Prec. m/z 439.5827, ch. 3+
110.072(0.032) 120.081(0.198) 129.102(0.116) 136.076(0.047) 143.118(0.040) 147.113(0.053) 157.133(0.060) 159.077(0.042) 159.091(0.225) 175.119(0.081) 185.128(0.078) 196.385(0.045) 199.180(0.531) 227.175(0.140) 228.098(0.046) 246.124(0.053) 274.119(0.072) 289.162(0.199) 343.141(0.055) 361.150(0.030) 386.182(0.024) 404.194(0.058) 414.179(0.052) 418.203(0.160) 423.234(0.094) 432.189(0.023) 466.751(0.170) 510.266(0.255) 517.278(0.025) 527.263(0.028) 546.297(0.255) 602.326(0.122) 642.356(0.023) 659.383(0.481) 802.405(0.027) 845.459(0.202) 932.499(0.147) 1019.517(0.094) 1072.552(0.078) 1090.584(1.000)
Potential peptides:
* LLASSWLKENR [very strong, 99%]
PTMs: none
Theoretical neutral mass: 1315.7248 Da
Intensity explained: 67%
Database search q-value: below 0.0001
Residues whose order the peaks leave open: none
Peak labels:
LA-CO internal: 157.133
AS internal: 159.077
imm W: 159.091
y_1: 175.119
LA internal: 185.128
a_2: 199.180
b_2: 227.175
SW-CO internal: 246.124
SW internal: 274.119
y_2: 289.162
SSW-H2O internal: 343.141
SSW internal: 361.150
y_3: 418.203
y_6++: 423.234
ASSW internal: 432.189
y_7++: 466.751
y_8++: 510.266
y_4: 546.297
y_10++: 602.326
y_5-NH3: 642.356
y_5: 659.383
y_6: 845.459
y_7: 932.499
y_8: 1019.517
y_9-H2O: 1072.552

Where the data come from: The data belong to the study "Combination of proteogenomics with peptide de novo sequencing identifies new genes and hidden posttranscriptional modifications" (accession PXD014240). organism=Sordaria macrospora. Experimental condition: strain: R19027 (wild type); genotype: wild type; genome: PRJNA391581; material: mycelium; time: 7 days; medium: BMM liquid medium; method: trypsin digestion, pH 8. Proteins were subjected to digestion with trypsin.